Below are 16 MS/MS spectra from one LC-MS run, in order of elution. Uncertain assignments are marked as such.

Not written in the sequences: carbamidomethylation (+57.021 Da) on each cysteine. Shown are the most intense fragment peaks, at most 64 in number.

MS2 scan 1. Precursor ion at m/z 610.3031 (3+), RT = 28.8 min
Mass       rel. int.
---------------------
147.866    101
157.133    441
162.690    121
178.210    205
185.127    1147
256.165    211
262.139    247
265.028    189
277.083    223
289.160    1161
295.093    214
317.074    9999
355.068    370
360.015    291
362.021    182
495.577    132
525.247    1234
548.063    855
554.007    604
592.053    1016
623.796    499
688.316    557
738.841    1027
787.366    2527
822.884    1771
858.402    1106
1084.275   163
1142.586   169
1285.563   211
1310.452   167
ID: IAAPTEWQVREGSDNR (fairly confident)
Assignments: 157.133 a2+ | 185.127 b2+ | 256.165 b3+ | 289.160 y2+ | 525.247 y13+++ | 623.796 y10++ | 688.316 y11++ | 738.841 y12++ | 787.366 y13++ | 822.884 y14++ | 858.402 y15++

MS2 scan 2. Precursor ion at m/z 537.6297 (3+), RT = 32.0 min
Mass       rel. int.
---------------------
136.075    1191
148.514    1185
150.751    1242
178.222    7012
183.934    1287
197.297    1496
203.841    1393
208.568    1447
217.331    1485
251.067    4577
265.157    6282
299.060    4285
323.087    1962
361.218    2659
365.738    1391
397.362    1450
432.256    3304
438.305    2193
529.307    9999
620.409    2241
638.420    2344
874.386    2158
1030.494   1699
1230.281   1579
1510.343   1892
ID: KPVILSVDDDPAVSR (fairly confident)
Assignments: 265.157 y5++ | 361.218 y3+ | 432.256 y4+ | 438.305 b4+ | 529.307 y5+ | 620.409 b6-H2O+ | 638.420 b6+ | 874.386 y8+

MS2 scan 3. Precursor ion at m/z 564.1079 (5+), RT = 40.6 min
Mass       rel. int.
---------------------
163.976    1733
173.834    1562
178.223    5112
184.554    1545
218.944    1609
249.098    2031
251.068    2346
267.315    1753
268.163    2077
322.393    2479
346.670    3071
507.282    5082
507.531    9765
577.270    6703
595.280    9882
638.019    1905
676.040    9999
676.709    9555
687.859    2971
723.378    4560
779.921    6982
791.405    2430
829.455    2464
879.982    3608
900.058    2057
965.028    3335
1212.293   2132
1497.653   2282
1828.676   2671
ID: EHAVASPVPGLTVIAGGKYTTYRVMAK (fairly confident)
Assignments: 249.098 b2-H2O+ | 268.163 int(PGL) | 346.670 b7++ | 577.270 b6-H2O+ | 595.280 b6+ | 676.040 y19+++ | 687.859 y12++ | 723.378 y13++ | 779.921 y14++ | 791.405 b8+ | 829.455 y15++ | 879.982 y16++ | 965.028 y18++

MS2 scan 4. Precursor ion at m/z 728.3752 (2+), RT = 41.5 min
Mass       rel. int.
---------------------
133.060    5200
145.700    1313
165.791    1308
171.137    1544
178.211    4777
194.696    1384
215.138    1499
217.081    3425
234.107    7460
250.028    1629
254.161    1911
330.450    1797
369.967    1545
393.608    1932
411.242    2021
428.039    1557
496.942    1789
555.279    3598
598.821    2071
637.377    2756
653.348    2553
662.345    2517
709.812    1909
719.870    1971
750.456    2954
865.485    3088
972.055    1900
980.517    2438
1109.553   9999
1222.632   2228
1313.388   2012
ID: RPALAQLDDELTN (confident)
Assignments: 133.060 y1+ | 215.138 int(LT) | 217.081 y2-NH3+ | 234.107 y2+ | 254.161 b2+ | 555.279 b10++ | 637.377 b6+ | 653.348 b12-H2O++ | 662.345 b12++ | 750.456 b7+ | 865.485 b8+ | 980.517 b9+ | 1109.553 b10+ | 1222.632 b11+

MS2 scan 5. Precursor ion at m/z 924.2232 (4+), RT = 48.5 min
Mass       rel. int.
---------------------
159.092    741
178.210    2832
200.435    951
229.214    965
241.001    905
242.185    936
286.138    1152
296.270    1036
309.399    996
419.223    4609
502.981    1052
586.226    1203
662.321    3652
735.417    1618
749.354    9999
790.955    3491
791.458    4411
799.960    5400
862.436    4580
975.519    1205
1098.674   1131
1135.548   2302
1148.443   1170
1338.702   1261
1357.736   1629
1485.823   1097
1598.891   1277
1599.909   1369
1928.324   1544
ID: LKSAASLNSRVASISLPTSCASAGTQCLISGWGNTK (fairly confident)
Assignments: 159.092 immonium W | 242.185 b2+ | 286.138 int(PTS) | 419.223 y4+ | 662.321 y6+ | 749.354 y7+ | 790.955 b16-H2O++ | 791.458 b16-H2O++ 13C | 799.960 b16++ | 862.436 y8+ | 975.519 y9+ | 1135.548 y10+ | 1485.823 b15+

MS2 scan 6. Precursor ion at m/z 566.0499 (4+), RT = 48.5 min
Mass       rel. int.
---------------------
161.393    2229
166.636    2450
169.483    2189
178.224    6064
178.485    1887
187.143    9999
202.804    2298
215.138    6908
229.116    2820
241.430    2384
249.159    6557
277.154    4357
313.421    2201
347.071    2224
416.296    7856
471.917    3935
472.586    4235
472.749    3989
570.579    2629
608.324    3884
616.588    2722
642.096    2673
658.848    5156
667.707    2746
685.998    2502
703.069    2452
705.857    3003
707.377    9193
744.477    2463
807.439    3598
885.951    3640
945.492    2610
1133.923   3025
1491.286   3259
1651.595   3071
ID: TIYILDEPTTGLHFEDIRK (fairly confident)
Assignments: 187.143 a2+ | 215.138 b2+ | 229.116 int(LD) | 249.159 int(IY-CO) | 277.154 int(IY) | 416.296 y3+ | 471.917 y12+++ | 472.749 y7++ | 608.324 y10++ | 658.848 y11++ | 707.377 y12++ | 807.439 y6+ | 885.951 y15++ | 945.492 b8+

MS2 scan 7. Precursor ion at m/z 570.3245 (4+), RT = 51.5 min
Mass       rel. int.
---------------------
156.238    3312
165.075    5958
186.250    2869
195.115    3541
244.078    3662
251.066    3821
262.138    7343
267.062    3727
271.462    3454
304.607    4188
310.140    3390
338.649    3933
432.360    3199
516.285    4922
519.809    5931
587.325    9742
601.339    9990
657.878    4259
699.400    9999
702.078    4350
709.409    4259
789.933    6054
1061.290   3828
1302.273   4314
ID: TRRIGAVGAVGYLTYLAGNAVR (fairly confident)
Assignments: 516.285 y5+ | 519.809 b11++ | 587.325 y6+ | 601.339 b12++ | 657.878 b13++ | 699.400 b14-H2O++ | 789.933 b15++

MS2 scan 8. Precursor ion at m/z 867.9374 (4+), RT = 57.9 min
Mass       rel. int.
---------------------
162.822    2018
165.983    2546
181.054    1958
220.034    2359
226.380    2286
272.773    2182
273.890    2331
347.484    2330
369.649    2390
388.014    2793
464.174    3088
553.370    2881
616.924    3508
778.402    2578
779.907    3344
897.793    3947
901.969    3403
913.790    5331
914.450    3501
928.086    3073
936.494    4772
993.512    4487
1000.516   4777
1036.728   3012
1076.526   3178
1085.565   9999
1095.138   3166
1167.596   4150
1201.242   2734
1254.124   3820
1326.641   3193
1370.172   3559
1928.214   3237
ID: GIASGGTSVSFGDYGIQALEHAYITNRQIESAR (fairly confident)
Assignments: 778.402 y20+++ | 779.907 y13++ | 913.790 y24+++ | 936.494 y16++ | 1000.516 y17++ | 1076.526 y30+++ | 1085.565 y19++ | 1370.172 y24++

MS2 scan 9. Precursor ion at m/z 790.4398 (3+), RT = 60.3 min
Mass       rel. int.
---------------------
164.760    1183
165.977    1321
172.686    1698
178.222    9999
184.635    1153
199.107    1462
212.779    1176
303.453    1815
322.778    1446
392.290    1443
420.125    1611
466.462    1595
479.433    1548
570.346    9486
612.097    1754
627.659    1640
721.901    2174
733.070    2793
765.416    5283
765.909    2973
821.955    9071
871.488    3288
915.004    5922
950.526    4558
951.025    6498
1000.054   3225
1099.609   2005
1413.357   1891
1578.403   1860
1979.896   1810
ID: TAPTVASVLSTSDPEVIVRAVTR (fairly confident)
Assignments: 199.107 int(PT) | 570.346 y10++ | 721.901 y13++ | 733.070 y21+++ | 765.416 y14++ | 821.955 y15++ | 871.488 y16++ | 915.004 y17++ | 950.526 y18++ | 951.025 y18++ 13C | 1000.054 y19++

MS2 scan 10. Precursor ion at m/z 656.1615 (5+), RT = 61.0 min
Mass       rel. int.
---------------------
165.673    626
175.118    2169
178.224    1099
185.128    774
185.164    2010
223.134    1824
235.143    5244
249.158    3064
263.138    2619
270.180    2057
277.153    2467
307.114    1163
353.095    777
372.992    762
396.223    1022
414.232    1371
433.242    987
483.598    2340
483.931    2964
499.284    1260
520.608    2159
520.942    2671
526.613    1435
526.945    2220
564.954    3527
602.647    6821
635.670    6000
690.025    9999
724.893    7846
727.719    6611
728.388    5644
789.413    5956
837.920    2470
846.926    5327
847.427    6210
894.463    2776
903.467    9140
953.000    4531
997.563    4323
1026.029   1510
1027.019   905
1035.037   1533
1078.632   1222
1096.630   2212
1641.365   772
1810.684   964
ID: LATQIGSGLVGVLYVLDEPSIGLHQRDNRR (fairly confident)
Assignments: 175.118 y1+ | 185.128 b2+ | 223.134 y3++ | 235.143 int(YV-CO) | 249.158 int(LY-CO) | 263.138 int(YV) | 270.180 int(GLV) | 277.153 int(LY) | 396.223 b4-H2O+ | 414.232 b4+ | 433.242 int(GVLY) | 483.598 y12+++ | 483.931 y12+++ 13C | 526.613 y13+++ | 526.945 y13+++ 13C | 564.954 y14+++ | 602.647 y15+++ | 635.670 y16+++ | 690.025 y17+++ | 724.893 y12++ | 727.719 y18+++ | 728.388 b8+ | 789.413 y13++ | 837.920 y14-H2O++ | 846.926 y14++ | 847.427 y14++ 13C | 894.463 y15-H2O++ | 903.467 y15++ | 953.000 y16++ | 997.563 b11+ | 1026.029 y17-NH3++ | 1096.630 b12+

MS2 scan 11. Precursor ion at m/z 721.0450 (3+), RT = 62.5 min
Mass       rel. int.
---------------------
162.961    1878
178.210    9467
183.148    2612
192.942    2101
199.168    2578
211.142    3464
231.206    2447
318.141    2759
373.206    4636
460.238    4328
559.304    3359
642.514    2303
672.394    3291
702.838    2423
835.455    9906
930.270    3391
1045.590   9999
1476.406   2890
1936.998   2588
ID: LGVNVDQNFEPLYIVSPEK (fairly confident)
Assignments: 183.148 int(PL-CO) | 211.142 int(PL) | 373.206 y3+ | 460.238 y4+ | 559.304 y5+ | 672.394 y6+ | 835.455 y7+ | 1045.590 y9+

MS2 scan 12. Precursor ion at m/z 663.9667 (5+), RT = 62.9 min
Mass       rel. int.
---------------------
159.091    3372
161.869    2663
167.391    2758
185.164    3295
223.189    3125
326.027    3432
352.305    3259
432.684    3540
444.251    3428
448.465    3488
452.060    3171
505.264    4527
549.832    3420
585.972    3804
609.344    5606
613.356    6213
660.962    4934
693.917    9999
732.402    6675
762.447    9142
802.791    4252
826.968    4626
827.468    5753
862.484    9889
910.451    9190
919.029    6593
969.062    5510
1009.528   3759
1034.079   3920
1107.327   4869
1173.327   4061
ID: QRPQVWDVLEEVIAEHPVLLNRAPTLHR (fairly confident)
Assignments: 159.091 immonium W | 505.264 b8++ | 609.344 b5+ | 693.917 y12++ | 762.447 y13++ | 802.791 y21+++ | 826.968 y14++ | 827.468 y14++ 13C | 862.484 y15++ | 910.451 b7+ | 919.029 y16++ | 1009.528 b8+

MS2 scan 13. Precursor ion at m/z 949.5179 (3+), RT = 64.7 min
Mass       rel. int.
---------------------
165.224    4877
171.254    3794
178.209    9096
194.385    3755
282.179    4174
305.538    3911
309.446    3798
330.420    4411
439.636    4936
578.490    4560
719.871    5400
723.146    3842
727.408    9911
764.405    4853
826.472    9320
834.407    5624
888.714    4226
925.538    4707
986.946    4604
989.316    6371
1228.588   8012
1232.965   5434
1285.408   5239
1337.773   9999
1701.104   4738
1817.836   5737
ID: VADHTGVTATFGAPLAPTLTVVPDALVGR (tentative)
Assignments: 282.179 int(APL) | 719.871 b15++ | 727.408 y7+ | 826.472 y8+ | 834.407 b9-H2O+ | 925.538 y9+ | 1228.588 b13+ | 1337.773 y13+

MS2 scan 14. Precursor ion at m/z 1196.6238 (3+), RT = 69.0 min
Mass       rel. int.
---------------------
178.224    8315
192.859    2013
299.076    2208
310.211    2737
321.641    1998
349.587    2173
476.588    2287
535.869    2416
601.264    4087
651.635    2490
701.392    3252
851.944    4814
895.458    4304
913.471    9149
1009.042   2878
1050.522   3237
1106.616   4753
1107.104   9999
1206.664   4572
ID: DMATTVMGQQISLPVIISPTGVQAVHPDGEVAVAR (tentative)
Assignments: 310.211 int(LPV) | 601.264 b6-H2O+ | 701.392 y7+ | 851.944 y17++ | 895.458 y18++ | 913.471 y9+ | 1050.522 y10+ | 1206.664 y24++

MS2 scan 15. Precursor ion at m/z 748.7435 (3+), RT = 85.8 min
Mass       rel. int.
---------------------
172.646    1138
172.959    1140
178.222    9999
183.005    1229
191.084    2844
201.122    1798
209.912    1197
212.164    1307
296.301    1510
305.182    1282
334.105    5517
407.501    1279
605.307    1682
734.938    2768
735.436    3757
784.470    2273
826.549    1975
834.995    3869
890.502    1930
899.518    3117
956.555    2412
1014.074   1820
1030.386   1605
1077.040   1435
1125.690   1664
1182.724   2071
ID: SMDLETVTLEDALKLLSLPR (fairly confident)
Assignments: 191.084 a2+ | 201.122 int(TV) | 334.105 b3+ | 734.938 y13++ | 735.436 y13++ 13C | 784.470 y14++ | 826.549 y7+ | 834.995 y15++ | 890.502 y16-H2O++ | 899.518 y16++ | 1125.690 y10+

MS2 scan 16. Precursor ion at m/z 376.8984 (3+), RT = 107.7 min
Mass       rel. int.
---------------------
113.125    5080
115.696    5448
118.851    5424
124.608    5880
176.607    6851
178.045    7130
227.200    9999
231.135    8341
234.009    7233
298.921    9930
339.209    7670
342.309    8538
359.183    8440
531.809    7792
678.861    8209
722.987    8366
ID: QIPLFELIR (tentative)
Assignments: 339.209 b3+

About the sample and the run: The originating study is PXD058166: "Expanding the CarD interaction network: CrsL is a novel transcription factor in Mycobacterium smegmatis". The sample comes from Mycolicibacterium smegmatis. Conditions of this sample: material: cells; genotype: wild type (untagged); time: exponential phase (6 h); medium: Middlebrook 7H9 with 0.2% glycerol and 0.05% Tween 80; extract: anti-FLAG immunoprecipitation eluate. Enzyme used for proteolysis: trypsin. The fragmentation method was HCD, and the measurements were made on Orbitrap Fusion Lumos.